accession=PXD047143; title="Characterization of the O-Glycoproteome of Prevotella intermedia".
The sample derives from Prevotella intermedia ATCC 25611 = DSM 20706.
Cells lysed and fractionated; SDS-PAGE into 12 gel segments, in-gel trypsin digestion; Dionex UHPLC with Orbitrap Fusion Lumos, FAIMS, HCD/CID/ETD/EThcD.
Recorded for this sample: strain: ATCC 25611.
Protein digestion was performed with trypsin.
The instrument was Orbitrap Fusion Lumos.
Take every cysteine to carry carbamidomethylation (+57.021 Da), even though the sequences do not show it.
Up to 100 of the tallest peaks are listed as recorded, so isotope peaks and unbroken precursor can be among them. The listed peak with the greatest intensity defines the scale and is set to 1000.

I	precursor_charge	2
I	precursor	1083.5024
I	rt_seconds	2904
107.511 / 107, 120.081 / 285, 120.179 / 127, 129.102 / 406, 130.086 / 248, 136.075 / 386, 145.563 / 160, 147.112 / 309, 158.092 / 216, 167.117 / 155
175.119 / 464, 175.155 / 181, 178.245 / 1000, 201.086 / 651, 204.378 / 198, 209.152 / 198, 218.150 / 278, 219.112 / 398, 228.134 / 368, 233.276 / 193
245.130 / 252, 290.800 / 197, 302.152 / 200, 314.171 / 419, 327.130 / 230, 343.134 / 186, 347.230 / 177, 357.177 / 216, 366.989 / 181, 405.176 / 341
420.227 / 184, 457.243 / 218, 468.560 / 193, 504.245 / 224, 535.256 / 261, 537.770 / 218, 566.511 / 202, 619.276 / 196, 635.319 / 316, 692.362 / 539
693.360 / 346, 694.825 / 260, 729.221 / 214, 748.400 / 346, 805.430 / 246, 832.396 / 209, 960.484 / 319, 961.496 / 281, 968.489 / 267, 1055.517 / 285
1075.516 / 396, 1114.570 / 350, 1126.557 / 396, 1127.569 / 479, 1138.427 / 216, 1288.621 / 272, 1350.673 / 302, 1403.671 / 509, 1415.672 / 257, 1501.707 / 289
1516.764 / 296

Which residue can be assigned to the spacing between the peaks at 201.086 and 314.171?
The difference is 113.085, which corresponds to leucine or isoleucine (L/I), residue mass 113.084.

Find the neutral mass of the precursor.
2164.990 Da [(m/z − 1.00728) × 2].

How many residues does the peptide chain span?
Peptide length = 20 residues.

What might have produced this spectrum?
AELMGYNNFASYGLTNAMAK
Assignment confidence: confident, 99%

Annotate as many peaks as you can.
201.086 is b2, 1127.569 is y11 13C, 314.171 is b3, 129.102 is y1-H2O, 1126.557 is y11, 136.075 is Imm-Y, 748.400 is y7, 635.319 is y6, 147.112 is y1, 1501.707 is y14, 1055.517 is y10, 120.081 is Imm-F, 218.150 is y2, 968.489 is y9, 130.086 is y1-NH3, 805.430 is y8, 302.152 is internal LMG, 420.227 is y4
Probable second peptide in the scan: AFVDAFINNVDWKQEVDR (2+, m/z 1083.53): 175.119 is y1, 219.112 is b2, 504.245 is b5, 960.484 is y7, 1075.516 is y8, 1288.621 is y10